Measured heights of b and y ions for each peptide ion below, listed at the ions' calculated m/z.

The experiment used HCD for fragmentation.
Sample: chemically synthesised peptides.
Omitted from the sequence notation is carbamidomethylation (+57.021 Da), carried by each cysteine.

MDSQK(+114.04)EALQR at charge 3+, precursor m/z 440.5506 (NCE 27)
175.119 / 20 <y1>
208.634 / 5 <y3 2+>
247.075 / 28 <b2>
303.178 / 44 <y2>
334.107 / 6 <b3>
352.655 / 3 <b5 2+>
416.262 / 65 <y3>
417.177 / 3 <b6 2+>
429.743 / 18 <y6 2+>
462.165 / 9 <b4>
487.299 / 100 <y4>
493.773 / 5 <y7 2+>
537.289 / 26 <y8 2+>
573.266 / 7 <b9 2+>
594.802 / 30 <y9 2+>
616.341 / 76 <y5>
704.303 / 4 <b5>
833.346 / 3 <b6>
858.479 / 24 <y6>
904.383 / 4 <b7>

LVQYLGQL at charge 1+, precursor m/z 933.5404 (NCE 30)
213.160 / 16 <b2>
260.160 / 5 <y2>
317.182 / 7 <y3>
341.218 / 100 <b3>
430.266 / 4 <y4>
504.282 / 40 <b4>
593.329 / 5 <y5>
617.366 / 11 <b5>
674.387 / 6 <b6>
721.388 / 3 <y6>
802.446 / 3 <b7>

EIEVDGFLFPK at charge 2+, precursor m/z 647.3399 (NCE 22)
147.113 / 24 <y1>
243.134 / 19 <b2>
244.166 / 59 <y2>
372.177 / 16 <b3>
391.234 / 23 <y3>
526.277 / 19 <y9 2+>
708.408 / 34 <y6>
823.435 / 100 <y7>
922.503 / 47 <y8>
1051.546 / 71 <y9>

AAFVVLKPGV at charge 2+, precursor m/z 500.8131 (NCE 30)
143.081 / 16 <b2>
272.160 / 70 <y3>
290.150 / 67 <b3>
306.708 / 3 <y6 2+>
356.242 / 3 <y7 2+>
389.218 / 26 <b4>
400.255 / 37 <y4>
429.776 / 4 <y8 2+>
488.287 / 7 <b5>
513.340 / 40 <y5>
601.371 / 1 <b6>
612.408 / 100 <y6>
711.476 / 38 <y7>
858.545 / 7 <y8>

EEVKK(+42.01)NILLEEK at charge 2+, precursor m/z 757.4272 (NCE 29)
147.113 / 27 <y1>
259.092 / 53 <b2>
276.155 / 50 <y2>
358.161 / 10 <b3>
405.198 / 35 <y3>
442.248 / 7 <b7 2+>
486.256 / 4 <b4>
498.790 / 9 <b8 2+>
514.803 / 1 <y8 2+>
518.282 / 46 <y4>
555.332 / 4 <b9 2+>
578.850 / 66 <y9 2+>
619.853 / 4 <b10 2+>
628.385 / 100 <y10 2+>
631.366 / 33 <y5>
656.361 / 18 <b5>
692.906 / 13 <y11 2+>
744.450 / 13 <y6>
770.404 / 6 <b6>
858.493 / 52 <y7>
883.488 / 17 <b7>
996.572 / 18 <b8>
1028.599 / 75 <y8>
1109.656 / 15 <b9>
1156.694 / 40 <y9>
1238.699 / 14 <b10>
1255.762 / 13 <y10>
1367.742 / 7 <b11>

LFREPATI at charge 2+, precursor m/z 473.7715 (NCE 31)
132.102 / 50 <y1>
233.150 / 47 <y2>
261.160 / 2 <b2>
273.655 / 5 <b4 2+>
322.182 / 11 <b5 2+>
357.700 / 5 <b6 2+>
401.239 / 3 <y4>
408.224 / 12 <b7 2+>
417.261 / 10 <b3>
530.282 / 7 <y5>
546.303 / 33 <b4>
643.356 / 9 <b5>
686.383 / 82 <y6>
714.393 / 100 <b6>
815.441 / 56 <b7>
833.452 / 20 <y7>

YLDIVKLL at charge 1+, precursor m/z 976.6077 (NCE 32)
277.155 / 17 <b2>
373.281 / 26 <y3>
392.182 / 100 <b3>
472.349 / 9 <y4>
505.266 / 32 <b4>
604.334 / 18 <b5>
732.429 / 12 <b6>
845.513 / 39 <b7>

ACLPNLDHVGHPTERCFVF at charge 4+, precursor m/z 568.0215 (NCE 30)
166.086 / 29 <y1>
232.075 / 64 <b2>
265.155 / 3 <y2>
345.159 / 6 <b3>
528.253 / 19 <y8 2+>
596.782 / 2 <y9 2+>
607.790 / 1 <b11 2+>
609.958 / 6 <y15 3+>
625.293 / 6 <y10 2+>
642.309 / 100 <y16 3+>
674.827 / 2 <y11 2+>
680.004 / 31 <y17 3+>
728.355 / 2 <y5>
733.347 / 4 <y18 3+>
743.356 / 8 <y12 2+>
800.870 / 8 <y13 2+>
857.397 / 11 <y6>
914.433 / 13 <y15 2+>
958.445 / 2 <y7>
962.960 / 18 <y16 2+>
1055.498 / 14 <y8>
1249.578 / 3 <y10>

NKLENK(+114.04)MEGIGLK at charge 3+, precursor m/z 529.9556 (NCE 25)
147.113 / 19 <y1>
243.145 / 16 <b2>
260.197 / 3 <y2>
317.218 / 21 <y3>
356.229 / 11 <b3>
374.207 / 7 <y7 2+>
421.230 / 23 <b6 2+>
430.302 / 4 <y4>
485.272 / 16 <b4>
486.750 / 12 <b7 2+>
487.324 / 40 <y5>
495.276 / 28 <y8 2+>
551.271 / 10 <b8 2+>
552.297 / 24 <y9 2+>
599.315 / 17 <b5>
616.366 / 100 <y6>
616.819 / 13 <y10 2+>
636.324 / 9 <b10 2+>
664.835 / 11 <b11 2+>
673.361 / 76 <y11 2+>
721.377 / 9 <b12 2+>
747.407 / 59 <y7>
841.453 / 7 <b6>

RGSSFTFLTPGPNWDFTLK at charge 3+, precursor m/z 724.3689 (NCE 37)
147.113 / 16 <y1>
260.197 / 12 <y2>
301.162 / 1 <b3>
318.659 / 3 <b6 2+>
361.245 / 9 <y3>
388.194 / 5 <b4>
392.193 / 1 <b7 2+>
499.259 / 11 <b9 2+>
508.313 / 18 <y4>
510.761 / 15 <y8 2+>
535.262 / 12 <b5>
539.272 / 6 <y9 2+>
587.798 / 25 <y10 2+>
623.340 / 15 <y5>
636.310 / 51 <b6>
638.322 / 5 <y11 2+>
783.378 / 100 <b7>
809.419 / 14 <y6>
892.456 / 1 <y15 2+>
896.462 / 33 <b8>
923.462 / 11 <y7>
979.488 / 12 <y17 2+>
997.510 / 22 <b9>
1020.515 / 16 <y8>
1077.536 / 25 <y9>
1151.584 / 2 <b11>
1174.589 / 43 <y10>
1275.637 / 3 <y11>

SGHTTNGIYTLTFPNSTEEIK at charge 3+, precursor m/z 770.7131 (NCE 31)
145.061 / 13 <b2>
147.113 / 7 <y1>
260.197 / 7 <y2>
282.120 / 6 <b3>
328.143 / 1 <b7 2+>
383.167 / 6 <b4>
384.685 / 4 <b8 2+>
389.239 / 85 <y3>
459.232 / 22 <y8 2+>
466.217 / 6 <b9 2+>
484.215 / 5 <b5>
516.741 / 11 <b10 2+>
518.282 / 9 <y4>
532.767 / 6 <y9 2+>
598.258 / 5 <b6>
619.330 / 4 <y5>
623.807 / 3 <b12 2+>
639.832 / 2 <y11 2+>
655.279 / 24 <b7>
690.356 / 5 <y12 2+>
706.362 / 29 <y6>
768.363 / 45 <b8>
820.405 / 33 <y7>
856.941 / 4 <y15 2+>
917.457 / 100 <y8>
931.427 / 21 <b9>
1032.474 / 11 <b10>
1064.526 / 34 <y9>
1145.559 / 3 <b11>
1165.573 / 72 <y10>
1246.606 / 2 <b12>
1278.658 / 37 <y11>
1379.705 / 9 <y12>
1393.675 / 6 <b13>
1542.769 / 9 <y13>
1655.853 / 48 <y14>
1712.874 / 2 <y15>

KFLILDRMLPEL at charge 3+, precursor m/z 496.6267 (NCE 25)
132.102 / 46 <y1>
261.145 / 2 <y2>
276.171 / 2 <b2>
358.197 / 19 <y3>
389.255 / 2 <b3>
443.779 / 2 <b7 2+>
502.339 / 3 <b4>
509.299 / 13 <b8 2+>
565.841 / 92 <b9 2+>
614.368 / 13 <b10 2+>
678.889 / 100 <b11 2+>
1017.591 / 1 <b8>
1130.675 / 2 <b9>

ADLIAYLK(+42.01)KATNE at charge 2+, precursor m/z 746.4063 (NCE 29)
148.060 / 4 <y1>
187.071 / 5 <b2>
262.103 / 21 <y2>
300.155 / 100 <b3>
363.151 / 8 <y3>
413.239 / 30 <b4>
423.240 / 2 <y7 2+>
434.188 / 2 <y4>
484.277 / 19 <b5>
504.772 / 5 <y8 2+>
540.290 / 1 <y9 2+>
562.283 / 40 <y5>
615.858 / 2 <b11 2+>
647.340 / 18 <b6>
732.389 / 37 <y6>
760.424 / 7 <b7>
845.473 / 30 <y7>
930.529 / 7 <b8>
1008.536 / 45 <y8>
1058.625 / 1 <b9>
1079.573 / 58 <y9>
1129.662 / 13 <b10>
1192.657 / 7 <y10>
1230.709 / 9 <b11>